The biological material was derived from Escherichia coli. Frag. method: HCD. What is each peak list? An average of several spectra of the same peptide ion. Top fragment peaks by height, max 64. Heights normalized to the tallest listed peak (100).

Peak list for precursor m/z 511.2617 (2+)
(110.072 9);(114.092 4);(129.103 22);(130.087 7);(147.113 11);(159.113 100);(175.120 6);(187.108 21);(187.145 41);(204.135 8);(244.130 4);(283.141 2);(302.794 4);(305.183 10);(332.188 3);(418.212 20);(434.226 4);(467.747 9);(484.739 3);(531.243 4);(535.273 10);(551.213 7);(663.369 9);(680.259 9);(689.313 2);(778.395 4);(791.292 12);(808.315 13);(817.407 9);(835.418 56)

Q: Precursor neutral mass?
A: Result 1020.509 Da; calc: (m/z − 1.00728) × 2.

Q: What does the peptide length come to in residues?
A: 10 residues long.

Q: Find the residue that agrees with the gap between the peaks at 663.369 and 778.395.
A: The interval measures 115.026 and matches aspartate (D), residue mass 115.027.

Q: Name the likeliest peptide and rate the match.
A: SVGDKTETGK [very high, 99%]

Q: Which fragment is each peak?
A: y1-H2O 129.103 | y1-NH3 130.087 | y1 147.113 | a2 159.113 | b2 187.108 | y2 204.135 | b3 244.130 | y3 305.183 | y6++ 332.188 | y8++ 418.212 | y4 434.226 | y9++ 467.747 | y5 535.273 | y6 663.369 | y7 778.395 | y8-H2O 817.407 | y8 835.418

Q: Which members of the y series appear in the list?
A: y1, y2, y3, y4, y5, y6, y7, y8 and y9.

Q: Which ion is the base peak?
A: The ion observed at m/z 159.113 is a2. It represents the first 2 residues (SV), charge 1+, minus CO.

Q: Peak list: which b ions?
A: b2 and b3.

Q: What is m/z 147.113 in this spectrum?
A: The signal at m/z 147.113 is annotated y1: the last residue (K), charge 1+.